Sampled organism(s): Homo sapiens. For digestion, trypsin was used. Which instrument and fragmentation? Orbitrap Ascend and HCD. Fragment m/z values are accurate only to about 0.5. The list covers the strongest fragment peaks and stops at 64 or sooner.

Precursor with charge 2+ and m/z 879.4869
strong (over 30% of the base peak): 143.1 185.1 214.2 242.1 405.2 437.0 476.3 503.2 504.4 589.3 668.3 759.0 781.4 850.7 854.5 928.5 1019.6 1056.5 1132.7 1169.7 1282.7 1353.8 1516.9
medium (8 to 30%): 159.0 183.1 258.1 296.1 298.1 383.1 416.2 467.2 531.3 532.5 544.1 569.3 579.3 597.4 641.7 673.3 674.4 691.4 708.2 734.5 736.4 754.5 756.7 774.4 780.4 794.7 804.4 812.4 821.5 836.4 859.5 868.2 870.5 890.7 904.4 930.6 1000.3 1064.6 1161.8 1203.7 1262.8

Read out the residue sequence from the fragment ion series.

Converting the precursor at m/z 879.4869 (2+) to neutral mass gives 1756.959 Da.

Reading from the C-terminal end, the y series starts at water plus a proton (19.018):
y? 416.2: +397.2 = an open gap
y? 531.3: +115.1 = D
y? 668.3: +137.0 = H
y? 781.4: +113.1 = L/I
y? 928.5: +147.1 = F
y? 1056.5: +128.0 = K/Q
y? 1169.7: +113.2 = L/I
y? 1282.7: +113.0 = L/I
y? 1353.8: +71.1 = A
y? 1516.9: +163.1 = Y
Remaining mass between the last y ion and MH+: 241.1 = a mass that would fit K/Q + L/I

Start at 1.007 (a proton) and follow the b series from the N-terminus:
b2 242.1: +241.1 = a mass that would fit K/Q + L/I
b3 405.2: +163.1 = Y
b4 476.3: +71.1 = A
b5 589.3: +113.0 = L/I

What the steps support is <241.1>YALL(K/Q)FLHD<397.2>; they leave the rest open. Leu and Ile weigh the same, so both are written L.

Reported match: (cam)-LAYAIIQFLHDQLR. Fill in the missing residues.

Gap 241.1 -> (cam)-LA (241.143)
Gap 397.2 -> QLR (397.244)
Total: 1756.962 Da calculated, 1756.959 Da from the precursor.

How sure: probable, 85%
Interpreted peaks:
ion	m/z
b4	476.3
a1	143.1
y9	1169.7
b2	242.1
y8	1056.5
a2	214.2
y12	1516.9
b3	405.2
y5	668.3
b5	589.3
y7	928.5
y11	1353.8
y10	1282.7
y12^2	759.0
y6	781.4
y4	531.3
y3	416.2
y13^2	794.7
prec-H2O^2	870.5
a6	674.4
b7-H2O	812.4